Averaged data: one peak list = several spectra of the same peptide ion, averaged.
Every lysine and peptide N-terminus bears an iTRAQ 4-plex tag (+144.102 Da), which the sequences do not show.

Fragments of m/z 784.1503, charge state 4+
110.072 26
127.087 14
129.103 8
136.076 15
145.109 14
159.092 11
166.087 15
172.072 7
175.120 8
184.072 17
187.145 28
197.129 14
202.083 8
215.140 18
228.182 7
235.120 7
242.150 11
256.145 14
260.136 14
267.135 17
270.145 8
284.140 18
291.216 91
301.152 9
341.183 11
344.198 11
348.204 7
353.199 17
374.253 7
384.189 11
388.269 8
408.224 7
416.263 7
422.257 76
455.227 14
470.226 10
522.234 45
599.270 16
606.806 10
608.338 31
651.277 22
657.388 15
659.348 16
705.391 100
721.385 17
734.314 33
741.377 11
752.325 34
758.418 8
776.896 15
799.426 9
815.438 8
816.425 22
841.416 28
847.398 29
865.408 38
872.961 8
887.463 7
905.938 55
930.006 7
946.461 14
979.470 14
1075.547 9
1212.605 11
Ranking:
1. DFDETIPIHPTAAEEFLTLQPW[+15.9949]MK 90%
2. DFDETIPIHPTAAEEFLTLQPWM[+15.9949]K 5%
Cleavages seen: 15 of 23
Source protein: Glutathione reductase (GR, O15770)
Location: 523-546
Protein's organism: Plasmodium falciparum
Residues the ladder does not order: F2-D3, P7-I8, P10-A12, L17-Q20, P21-W22
Peak labels under the best match:
110.07,Imm-H
145.11,whole tag
159.09,Imm-W
187.15,int TI-CO
197.13,int TI-H2O
215.14,int TI
235.12,int HP
242.15,int LQ
260.14,b1
270.15,int PTA
291.22,y1
341.18,int PTAA
348.20,int PIH
422.26,y2
470.23,int PTAAE
522.23,b3
599.27,int PTAAEE
606.81,b9++
651.28,b4
721.39,y4
734.31,b5-H2O
741.38,b12++
752.33,b5
776.90,b13++
841.42,b14++
847.40,b6-H2O
865.41,b6
905.94,b15++
979.47,b16++
1075.55,b8
1212.61,b9

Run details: organism=Plasmodium falciparum. Fragmentation method: HCD.